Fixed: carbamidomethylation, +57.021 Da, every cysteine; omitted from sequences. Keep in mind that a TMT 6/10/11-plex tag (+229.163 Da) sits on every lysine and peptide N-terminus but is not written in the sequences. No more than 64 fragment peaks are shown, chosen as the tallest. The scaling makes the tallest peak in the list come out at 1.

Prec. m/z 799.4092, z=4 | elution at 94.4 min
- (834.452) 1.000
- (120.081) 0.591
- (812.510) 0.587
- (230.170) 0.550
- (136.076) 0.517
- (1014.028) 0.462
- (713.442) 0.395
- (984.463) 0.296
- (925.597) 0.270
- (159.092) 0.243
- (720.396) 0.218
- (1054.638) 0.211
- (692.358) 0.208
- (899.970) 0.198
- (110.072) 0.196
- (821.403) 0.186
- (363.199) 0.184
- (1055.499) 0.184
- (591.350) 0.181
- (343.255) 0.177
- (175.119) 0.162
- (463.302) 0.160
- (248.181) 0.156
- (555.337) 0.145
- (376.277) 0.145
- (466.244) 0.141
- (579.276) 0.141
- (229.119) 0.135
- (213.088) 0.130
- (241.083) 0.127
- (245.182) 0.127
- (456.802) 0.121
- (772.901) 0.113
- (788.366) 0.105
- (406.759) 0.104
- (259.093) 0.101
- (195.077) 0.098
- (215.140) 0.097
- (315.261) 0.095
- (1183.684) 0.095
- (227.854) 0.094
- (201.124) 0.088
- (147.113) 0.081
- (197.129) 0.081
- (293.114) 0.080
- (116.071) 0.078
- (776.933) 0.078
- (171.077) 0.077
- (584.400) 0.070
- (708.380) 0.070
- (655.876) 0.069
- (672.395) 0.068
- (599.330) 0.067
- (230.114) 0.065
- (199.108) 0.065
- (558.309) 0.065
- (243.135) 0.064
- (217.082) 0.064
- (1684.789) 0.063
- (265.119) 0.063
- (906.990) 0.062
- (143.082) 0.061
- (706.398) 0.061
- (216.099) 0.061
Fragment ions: 136.076 -> imm Y, 175.119 -> y1, 197.129 -> internal-LT-H2O, 201.124 -> internal-LD-CO, 213.088 -> internal-PD, 215.140 -> internal-LT, 217.082 -> internal-TD, 229.119 -> internal-LD, 230.170 -> whole tag, 241.083 -> internal-EE-H2O, 243.135 -> internal-EL, 259.093 -> internal-EE, 265.119 -> internal-YE-CO, 293.114 -> internal-YE, 315.261 -> a1, 343.255 -> b1, 363.199 -> y3, 456.802 -> b4++, 555.337 -> b3, 579.276 -> y5, 591.350 -> b7++, 655.876 -> b8++, 692.358 -> y6, 720.396 -> b9++, 776.933 -> b10++, 821.403 -> y7, 834.452 -> b11++, 899.970 -> b12++, 984.463 -> y8, 1014.028 -> b14++, 1055.499 -> y9
Proposed peptides:
  LPDKPGDEELDMLDLAYELTDTSR 99%
PTMs: only the fixed ones; Chemical formula: C133[13C]8H226N30[15N]2O49S; Monoisotopic mass: 3193.6106 Da; Precursor mass error: -0.9 ppm; Explained intensity: 56%; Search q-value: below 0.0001; Order not shown by the fragments: P2-D3, P5-D7, L13-D14, T20-D21, T22-S23

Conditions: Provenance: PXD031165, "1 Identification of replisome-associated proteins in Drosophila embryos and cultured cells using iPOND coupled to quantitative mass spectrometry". Species of origin: Drosophila melanogaster. The peptides result from digestion with trypsin. Note that fragmentation was by HCD.